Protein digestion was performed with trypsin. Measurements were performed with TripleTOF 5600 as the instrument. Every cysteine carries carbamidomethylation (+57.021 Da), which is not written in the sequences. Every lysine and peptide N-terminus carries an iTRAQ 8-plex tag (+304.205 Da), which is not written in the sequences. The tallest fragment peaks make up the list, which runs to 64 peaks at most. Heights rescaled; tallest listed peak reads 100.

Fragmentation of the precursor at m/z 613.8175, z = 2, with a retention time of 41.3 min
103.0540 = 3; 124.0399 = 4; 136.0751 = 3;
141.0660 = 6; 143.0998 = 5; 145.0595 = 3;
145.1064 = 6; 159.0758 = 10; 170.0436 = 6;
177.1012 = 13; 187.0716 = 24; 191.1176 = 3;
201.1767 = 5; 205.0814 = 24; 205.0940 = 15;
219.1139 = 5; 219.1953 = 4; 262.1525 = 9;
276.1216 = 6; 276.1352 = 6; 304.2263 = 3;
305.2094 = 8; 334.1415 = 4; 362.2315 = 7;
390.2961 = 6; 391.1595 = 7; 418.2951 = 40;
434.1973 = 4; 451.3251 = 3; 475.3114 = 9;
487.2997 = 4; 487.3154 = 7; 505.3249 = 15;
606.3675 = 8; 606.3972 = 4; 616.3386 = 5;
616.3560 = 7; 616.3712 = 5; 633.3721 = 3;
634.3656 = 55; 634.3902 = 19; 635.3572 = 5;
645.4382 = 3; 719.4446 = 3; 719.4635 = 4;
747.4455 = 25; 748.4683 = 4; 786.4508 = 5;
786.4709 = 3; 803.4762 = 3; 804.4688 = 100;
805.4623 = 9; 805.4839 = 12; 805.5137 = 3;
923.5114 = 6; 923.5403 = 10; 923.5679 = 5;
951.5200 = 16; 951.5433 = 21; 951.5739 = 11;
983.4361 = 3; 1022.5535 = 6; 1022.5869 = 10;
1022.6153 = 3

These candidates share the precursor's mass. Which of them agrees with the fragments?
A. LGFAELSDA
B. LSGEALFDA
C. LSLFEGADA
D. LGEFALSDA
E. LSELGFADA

Candidate E, LSELGFADA.

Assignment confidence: firm
Fragment annotation: 177.1012 [int GF-CO]; 187.0716 [y2-H2O]; 191.1176 [int FA-CO]; 205.0814 [y2]; 205.0940 [int GF]; 219.1139 [int FA]; 276.1216 [y3]; 276.1352 [int GFA]; 305.2094 [cleaved tag]; 334.1415 [int FAD]; 390.2961 [a1]; 391.1595 [int GFAD]; 418.2951 [b1]; 487.3154 [b2-H2O]; 505.3249 [b2]; 606.3675 [a3]; 616.3560 [b3-H2O]; 634.3656 [b3]; 719.4635 [a4]; 747.4455 [b4]; 786.4709 [b5-H2O]; 804.4688 [b5]; 805.4623 [b5 iso1]; 805.4839 [b5 iso1]; 923.5403 [a6]; 951.5433 [b6]; 1022.5869 [b7]